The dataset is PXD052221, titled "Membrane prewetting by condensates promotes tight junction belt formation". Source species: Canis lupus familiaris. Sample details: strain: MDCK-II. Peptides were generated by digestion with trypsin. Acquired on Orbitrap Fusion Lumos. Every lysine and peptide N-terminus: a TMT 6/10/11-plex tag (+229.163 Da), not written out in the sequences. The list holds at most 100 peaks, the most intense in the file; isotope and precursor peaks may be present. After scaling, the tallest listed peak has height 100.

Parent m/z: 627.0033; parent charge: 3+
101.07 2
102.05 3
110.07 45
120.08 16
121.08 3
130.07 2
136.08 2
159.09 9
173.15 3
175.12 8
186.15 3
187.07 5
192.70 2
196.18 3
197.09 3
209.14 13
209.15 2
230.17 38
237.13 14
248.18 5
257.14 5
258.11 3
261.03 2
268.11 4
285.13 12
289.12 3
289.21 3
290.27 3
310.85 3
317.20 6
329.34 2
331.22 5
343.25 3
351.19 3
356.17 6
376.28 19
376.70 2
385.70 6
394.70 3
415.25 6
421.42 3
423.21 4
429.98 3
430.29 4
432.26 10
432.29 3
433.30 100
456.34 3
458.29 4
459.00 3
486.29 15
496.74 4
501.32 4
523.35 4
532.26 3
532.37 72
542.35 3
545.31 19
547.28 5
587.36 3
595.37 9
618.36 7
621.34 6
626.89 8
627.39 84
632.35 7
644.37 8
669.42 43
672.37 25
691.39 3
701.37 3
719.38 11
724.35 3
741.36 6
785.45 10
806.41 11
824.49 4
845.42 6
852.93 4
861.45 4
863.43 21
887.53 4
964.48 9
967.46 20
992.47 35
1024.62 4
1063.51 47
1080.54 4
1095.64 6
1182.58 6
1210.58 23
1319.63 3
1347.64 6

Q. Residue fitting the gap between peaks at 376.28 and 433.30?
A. For a gap of 57.02, the match is glycine (G), with residue mass 57.02.

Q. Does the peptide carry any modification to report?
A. None.

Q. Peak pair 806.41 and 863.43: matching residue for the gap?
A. Spacing 57.02 -> glycine (G), residue mass 57.02.

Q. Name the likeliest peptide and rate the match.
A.
- SVESSSGEAFHVGK | 99%

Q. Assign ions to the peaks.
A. 433.30 -> y2, 532.37 -> y3, 1063.51 -> b9, 110.07 -> immonium H, 669.42 -> y4, 230.17 -> intact tag, 992.47 -> b8, 1210.58 -> b10, 863.43 -> b7, 376.28 -> y1, 545.31 -> b3, 120.08 -> immonium F, 237.13 -> internal HV, 209.14 -> internal HV-CO, 285.13 -> internal FH, 719.38 -> b5, 806.41 -> b6, 964.48 -> a8, 632.35 -> b4, 1347.64 -> b11, 356.17 -> internal AFH, 1182.58 -> a10, 317.20 -> b1, 845.42 -> b7-H2O, 187.07 -> internal GE, 257.14 -> internal FH-CO, 887.53 -> y6, 102.05 -> immonium E, 121.08 -> immonium F 13C, 289.21 -> a1, 701.37 -> b5-H2O, 691.39 -> a5, 258.11 -> internal GEA

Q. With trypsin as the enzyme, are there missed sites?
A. None.

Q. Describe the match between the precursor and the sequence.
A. The error is -0.4 ppm relative to the theoretical m/z of 627.0036.